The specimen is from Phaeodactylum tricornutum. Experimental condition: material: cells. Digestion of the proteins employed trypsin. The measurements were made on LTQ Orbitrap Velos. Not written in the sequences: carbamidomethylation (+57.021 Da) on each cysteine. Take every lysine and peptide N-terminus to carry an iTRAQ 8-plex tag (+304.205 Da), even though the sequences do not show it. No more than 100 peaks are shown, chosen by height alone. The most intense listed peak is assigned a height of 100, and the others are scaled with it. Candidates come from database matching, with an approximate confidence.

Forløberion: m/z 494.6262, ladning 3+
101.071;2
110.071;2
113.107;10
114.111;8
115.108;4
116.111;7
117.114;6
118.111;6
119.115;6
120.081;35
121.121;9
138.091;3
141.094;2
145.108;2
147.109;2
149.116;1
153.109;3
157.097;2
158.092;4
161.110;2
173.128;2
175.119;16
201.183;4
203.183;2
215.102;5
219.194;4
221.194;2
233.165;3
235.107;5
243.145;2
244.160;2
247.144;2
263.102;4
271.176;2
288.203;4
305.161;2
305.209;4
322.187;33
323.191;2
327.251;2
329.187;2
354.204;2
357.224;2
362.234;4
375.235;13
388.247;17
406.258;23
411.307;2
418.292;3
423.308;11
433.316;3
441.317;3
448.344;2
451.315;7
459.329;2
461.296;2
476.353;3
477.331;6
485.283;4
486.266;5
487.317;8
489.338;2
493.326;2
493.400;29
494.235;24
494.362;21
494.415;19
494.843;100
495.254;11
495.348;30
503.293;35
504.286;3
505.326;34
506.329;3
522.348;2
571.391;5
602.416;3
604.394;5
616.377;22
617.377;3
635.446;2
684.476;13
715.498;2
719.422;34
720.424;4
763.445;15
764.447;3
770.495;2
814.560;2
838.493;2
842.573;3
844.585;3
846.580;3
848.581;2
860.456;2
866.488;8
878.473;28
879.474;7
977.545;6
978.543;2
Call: TVVDFLQSIR [0.99]
Formula: C60[13C]7H112N17[15N]O19
Calculated mass: 1480.8556 Da
Precursor error: +0.8 ppm
Backbone bonds with an ion: 9 of 9
Protein: Uncharacterized protein (PHATRDRAFT_34556, B7FV64)
Protein's organism: Phaeodactylum tricornutum
Neutral mass: 1480.857 Da
Order not shown by the fragments: none
Fragment assignments: immonium Q = 101.071, reporter ion = 113.107, reporter ion = 114.111, reporter ion = 115.108, reporter ion = 116.111, reporter ion = 117.114, reporter ion = 118.111, reporter ion = 119.115, reporter ion = 121.121, y1-NH3 = 158.092, y1 = 175.119, internal VD = 215.102, internal DF-CO = 235.107, y4-H2O++ = 243.145, internal DF = 263.102, y2-NH3 = 271.176, y2 = 288.203, y3-H2O = 357.224, y3 = 375.235, b1 = 406.258, a2 = 477.331, y4-H2O = 485.283, y4-NH3 = 486.266, b2-H2O = 487.317, y4 = 503.293, b2 = 505.326, b2 isotope = 506.329, b3 = 604.394, y5 = 616.377, y5 isotope = 617.377, b4 = 719.422, b4 isotope = 720.424, y6 = 763.445, y6 isotope = 764.447, a5 = 838.493, y7-H2O = 860.456, b5 = 866.488, y7 = 878.473, y7 isotope = 879.474, y8 = 977.545, y8 isotope = 978.543